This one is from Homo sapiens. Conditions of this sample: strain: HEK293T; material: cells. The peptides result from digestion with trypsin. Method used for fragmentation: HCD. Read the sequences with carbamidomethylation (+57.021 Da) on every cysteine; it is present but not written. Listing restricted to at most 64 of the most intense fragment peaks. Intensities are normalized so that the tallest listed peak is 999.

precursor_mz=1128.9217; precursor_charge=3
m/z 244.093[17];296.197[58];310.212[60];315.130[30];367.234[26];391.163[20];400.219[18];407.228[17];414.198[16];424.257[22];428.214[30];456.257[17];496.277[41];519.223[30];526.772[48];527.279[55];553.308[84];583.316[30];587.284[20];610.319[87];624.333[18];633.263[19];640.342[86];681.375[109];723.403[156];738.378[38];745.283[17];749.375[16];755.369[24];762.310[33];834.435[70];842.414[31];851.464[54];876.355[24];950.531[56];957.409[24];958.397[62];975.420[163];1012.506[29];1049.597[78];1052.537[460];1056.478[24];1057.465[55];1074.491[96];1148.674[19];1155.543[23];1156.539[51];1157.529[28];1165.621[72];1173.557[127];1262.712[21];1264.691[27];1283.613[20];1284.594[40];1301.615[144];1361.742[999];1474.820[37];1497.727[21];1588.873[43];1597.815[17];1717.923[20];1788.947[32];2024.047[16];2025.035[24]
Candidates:
1. ATM[+15.9949]AQNENVVVQPVVAENIPVIPLSDSPPPSR (0.99)
PTMs: oxidation on M3
Molecular formula: C147H242N40O49S
Calculated mass: 3383.7395 Da
Share of listed intensity explained: 83%
Bonds covered: 22 of 31
From protein: NK-tumor recognition protein (NKTR, P30414)
Organism: Homo sapiens
Fragment ions: int. NE at 244.093, int. PVV at 296.197, int. IPV at 310.212, int. AEN at 315.130, int. PVVA at 367.234, b4 at 391.163, int. VAEN at 414.198, int. VVQP at 424.257, int. AENI at 428.214, y4 at 456.257, int. PVVAE at 496.277, b5 at 519.223, y10^2 at 526.772, y10^2+i at 527.279, y5 at 553.308, y11^2 at 583.316, int. PVVAEN at 610.319, y12-NH3^2 at 624.333, b6 at 633.263, y6 at 640.342, y13^2 at 681.375, b7-NH3 at 745.283, y7 at 755.369, b7 at 762.310, b8 at 876.355, b9-H2O at 957.409, b9-NH3 at 958.397, b9 at 975.420, y10 at 1052.537, b10-H2O at 1056.478, b10-NH3 at 1057.465, b10 at 1074.491, b11-H2O at 1155.543, b11-NH3 at 1156.539, y11 at 1165.621, b11 at 1173.557, y12 at 1264.691, b12-H2O at 1283.613, b12-NH3 at 1284.594, b12 at 1301.615, y13 at 1361.742, y14 at 1474.820, b14 at 1497.727, y15 at 1588.873, y16 at 1717.923, y17 at 1788.947